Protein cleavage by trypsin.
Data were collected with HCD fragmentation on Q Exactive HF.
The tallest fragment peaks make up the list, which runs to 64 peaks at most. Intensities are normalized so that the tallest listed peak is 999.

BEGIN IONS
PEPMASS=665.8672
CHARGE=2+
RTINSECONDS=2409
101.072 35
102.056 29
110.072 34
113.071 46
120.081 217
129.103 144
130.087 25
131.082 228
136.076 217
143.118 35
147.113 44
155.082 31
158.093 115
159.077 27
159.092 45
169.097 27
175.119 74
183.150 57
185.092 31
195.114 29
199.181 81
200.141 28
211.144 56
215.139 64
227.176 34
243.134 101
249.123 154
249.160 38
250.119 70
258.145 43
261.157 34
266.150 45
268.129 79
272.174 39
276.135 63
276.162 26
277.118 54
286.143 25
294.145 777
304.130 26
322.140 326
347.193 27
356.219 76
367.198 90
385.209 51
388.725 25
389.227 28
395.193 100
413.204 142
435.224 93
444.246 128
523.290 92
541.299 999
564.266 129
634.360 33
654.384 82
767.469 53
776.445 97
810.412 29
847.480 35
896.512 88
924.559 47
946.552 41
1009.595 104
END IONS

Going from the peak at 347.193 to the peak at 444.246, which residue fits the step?
Taking the difference yields 97.053, in agreement with proline (P), residue mass 97.053.

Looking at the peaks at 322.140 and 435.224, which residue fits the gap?
Observed difference: 113.084. Matching residue: leucine or isoleucine (L/I). Residue mass: 113.084.

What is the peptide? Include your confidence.
(cam)-TYIELLPPAEK - probable

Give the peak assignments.
immonium E 102.056 | y1-H2O 129.103 | y1-NH3 130.087 | a1 131.082 | immonium Y 136.076 | y1 147.113 | b1 159.077 | PA internal 169.097 | LP-CO internal 183.150 | PP internal 195.114 | LL-CO internal 199.181 | LP internal 211.144 | IE-CO internal 215.139 | LL internal 227.176 | IE internal 243.134 | y2-H2O 258.145 | PPA internal 266.150 | a2 294.145 | b2-H2O 304.130 | b2 322.140 | y3 347.193 | IEL internal 356.219 | PPAE internal 395.193 | b3 435.224 | y4 444.246 | y5-H2O 523.290 | y5 541.299 | b4 564.266 | y6 654.384 | y7 767.469 | y8 896.512 | y9 1009.595

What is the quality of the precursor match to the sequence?
Calculation gives m/z 665.8663, hence an error of +1.4 ppm.

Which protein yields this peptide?
Sorbin and SH3 domain containing 1 (SORBS1, A0A8D0SML5), residues 1323 to 1333 (shared; other genes: 32).

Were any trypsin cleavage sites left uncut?
It has none.

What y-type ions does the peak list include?
y1, y3, y4, y5, y6, y7, y8 and y9.